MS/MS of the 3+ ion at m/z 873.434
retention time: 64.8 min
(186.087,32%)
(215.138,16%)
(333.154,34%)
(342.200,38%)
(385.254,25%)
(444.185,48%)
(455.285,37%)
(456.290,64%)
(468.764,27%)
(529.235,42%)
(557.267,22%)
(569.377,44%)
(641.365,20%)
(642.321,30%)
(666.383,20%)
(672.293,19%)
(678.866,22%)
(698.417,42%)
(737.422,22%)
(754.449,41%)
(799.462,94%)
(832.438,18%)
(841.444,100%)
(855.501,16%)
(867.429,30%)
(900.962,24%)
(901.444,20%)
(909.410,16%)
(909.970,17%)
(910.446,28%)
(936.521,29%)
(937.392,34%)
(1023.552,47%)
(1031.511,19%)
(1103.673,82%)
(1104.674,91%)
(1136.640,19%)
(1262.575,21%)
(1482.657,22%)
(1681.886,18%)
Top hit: [Gln->pyro-Glu]-QFGQLDQHPIDGYLSHTELAPLR
Match confidence: 99%
Mods: cyclisation to pyroglutamate on the N-terminus | Bonds covered: 14 of 22 | Source protein: SPARC (SPARC, P09486) | Protein positions: 234-256
Peaks accounted for: 186.09 = int GQ, 333.15 = int FGQ, 385.25 = y3, 444.19 = b4, 456.29 = y4, 468.76 = y8++, 557.27 = b5, 569.38 = y5, 672.29 = b6, 678.87 = y12++, 698.42 = y6, 799.46 = y7, 832.44 = y15-H2O++, 841.44 = y15++, 867.43 = precursor-H2O+++, 900.96 = y16-H2O++, 909.97 = y16++, 936.52 = y8, 1023.55 = y9, 1031.51 = y18++, 1136.64 = y10, 1262.58 = b11, 1482.66 = b13, 1681.89 = y15

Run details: The sample was prepared from Homo sapiens. Lysis, acetone precipitation, two-step trypsin digestion, high-pH fractionation into 8 fractions, nano-LC (3 h gradient, C18) on an Orbitrap mass spectrometer, MaxQuant SILAC quantification. Conditions of this sample: run type: fraction series; material: primary fibroblasts, quiescent; genotype: mixed 1:1: Atg5 knockout and wild type with vector; method: SILAC 13C6 Arg/Lys heavy (wild type) vs light (Atg5-/-), high-pH fractionation, Q Exactive; silac mix: heavy wild type plus vector, light Atg5-/-; fraction: fraction 5. How were the ions fragmented? By HCD.